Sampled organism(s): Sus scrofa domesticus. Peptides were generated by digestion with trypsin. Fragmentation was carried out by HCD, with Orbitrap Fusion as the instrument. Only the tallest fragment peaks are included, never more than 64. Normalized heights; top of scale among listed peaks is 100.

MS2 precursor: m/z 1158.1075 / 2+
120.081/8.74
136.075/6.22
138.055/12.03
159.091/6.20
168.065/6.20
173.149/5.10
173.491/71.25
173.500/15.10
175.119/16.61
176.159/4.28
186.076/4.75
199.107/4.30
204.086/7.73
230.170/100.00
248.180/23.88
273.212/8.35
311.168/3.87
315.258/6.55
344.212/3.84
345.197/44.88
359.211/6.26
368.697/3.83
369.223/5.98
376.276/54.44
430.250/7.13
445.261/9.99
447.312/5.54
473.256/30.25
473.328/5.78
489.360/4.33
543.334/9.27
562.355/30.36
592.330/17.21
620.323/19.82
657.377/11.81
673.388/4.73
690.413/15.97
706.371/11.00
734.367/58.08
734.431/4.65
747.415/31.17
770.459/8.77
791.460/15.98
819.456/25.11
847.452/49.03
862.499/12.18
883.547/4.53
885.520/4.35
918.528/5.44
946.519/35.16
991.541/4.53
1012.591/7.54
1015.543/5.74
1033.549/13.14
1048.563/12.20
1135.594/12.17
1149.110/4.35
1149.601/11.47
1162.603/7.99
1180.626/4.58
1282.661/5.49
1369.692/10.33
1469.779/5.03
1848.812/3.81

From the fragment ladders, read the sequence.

With a charge of 2+, the precursor at m/z 1158.1075 amounts to 2314.200 Da as a neutral molecule.

y ions read from the C-terminal end; the starting point is water plus a proton (19.018):
y1 376.276: +357.258 = K(+229.16)
y2 562.355: +186.079 = W
y3 690.413: +128.058 = Q
y4 791.460: +101.047 = T
y5 862.499: +71.039 = A
y6 991.541: +129.042 = E
y7 1048.563: +57.022 = G
y8 1135.594: +87.031 = S
y9 1282.661: +147.067 = F
y10 1369.692: +87.031 = S
Delta (MH+ - last y): 945.52 = an unresolved gap

b ladder as read from the N-terminus, with a proton (1.007) as the base:
b1 345.197: +344.190 = D with the terminal +229.16
b2 473.256: +128.059 = Q
b3 620.323: +147.067 = F
b4 734.367: +114.044 = N
b5 847.452: +113.085 = L/I
b6 946.519: +99.067 = V
b7 1033.549: +87.030 = S
b8 1180.626: +147.077 = F

So the match is (tmt)-DQFNLVSFSGEATQWK(tmt), and its mass works out to 2314.200 Da. Telling L from I takes more than these masses.

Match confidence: secure
Peak labels: [(120.081, "F immonium"), (159.091, "W immonium"), (230.170, "whole tag"), (345.197, "b1"), (376.276, "y1"), (445.261, "a2"), (473.256, "b2"), (562.355, "y2"), (592.330, "a3"), (620.323, "b3"), (673.388, "y3-NH3"), (690.413, "y3"), (706.371, "a4"), (734.367, "b4"), (791.460, "y4"), (819.456, "a5"), (847.452, "b5"), (862.499, "y5"), (918.528, "a6"), (946.519, "b6"), (991.541, "y6"), (1015.543, "b7-H2O"), (1033.549, "b7"), (1048.563, "y7"), (1135.594, "y8"), (1149.110, "p-H2O++"), (1149.601, "p-NH3++"), (1162.603, "b8-H2O"), (1180.626, "b8"), (1282.661, "y9"), (1369.692, "y10")]